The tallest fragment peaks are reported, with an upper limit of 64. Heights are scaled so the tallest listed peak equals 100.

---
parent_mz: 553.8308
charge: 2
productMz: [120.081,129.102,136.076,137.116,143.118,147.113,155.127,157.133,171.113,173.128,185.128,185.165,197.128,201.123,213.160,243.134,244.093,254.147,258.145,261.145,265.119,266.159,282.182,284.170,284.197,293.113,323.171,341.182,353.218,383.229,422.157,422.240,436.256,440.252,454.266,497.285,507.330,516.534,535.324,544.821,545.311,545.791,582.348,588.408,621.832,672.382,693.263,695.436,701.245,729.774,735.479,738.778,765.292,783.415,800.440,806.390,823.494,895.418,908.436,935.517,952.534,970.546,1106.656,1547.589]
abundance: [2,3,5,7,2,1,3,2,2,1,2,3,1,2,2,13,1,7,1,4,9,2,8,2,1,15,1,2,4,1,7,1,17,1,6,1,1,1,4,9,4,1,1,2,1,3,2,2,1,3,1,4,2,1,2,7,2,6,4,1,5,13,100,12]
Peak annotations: 120.081 (imm. F) | 137.116 (y1-H2O+) | 155.127 (y1+) | 266.159 (y2-H2O+) | 284.170 (y2+) | 544.821 (prec-H2O++) | 582.348 (b5+) | 672.382 (y5+) | 695.436 (b6+) | 783.415 (y6-NH3+) | 800.440 (y6+) | 823.494 (b7+) | 935.517 (b8-NH3+) | 952.534 (b8+) | 970.546 (y8+) | 1106.656 (prec+)
Proposed peptide: K(+8)GIQFLQEK(+8) - 95%
Elemental formula: C38[13C]12H83N9[15N]4O14; Theoretical neutral mass: 1105.6466 Da; Explained intensity: 46%; Bonds covered: 7 of 8; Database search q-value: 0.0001; Protein: Golgi-specific brefeldin A-resistance guanine nucleotide exchange factor 1 (GBF1, Q92538); Protein positions: 717-725; Organism: Homo sapiens; Measured neutral mass: 1105.647 Da; Order not fixed by the main ion series: G2-I3

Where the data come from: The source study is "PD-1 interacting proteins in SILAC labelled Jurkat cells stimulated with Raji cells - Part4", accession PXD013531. This sample is of Homo sapiens origin. Sample details: strain: Jurkat T cells with heavy-labelled Raji B cells; material: PD-1-OST affinity-purified complexes from cell lysate; extract: Strep-Tactin affinity purification. Cleavage enzyme: trypsin. Source instrument: Orbitrap Fusion Lumos. Where isotope peaks gave a fragment's charge, it was converted to its singly charged m/z.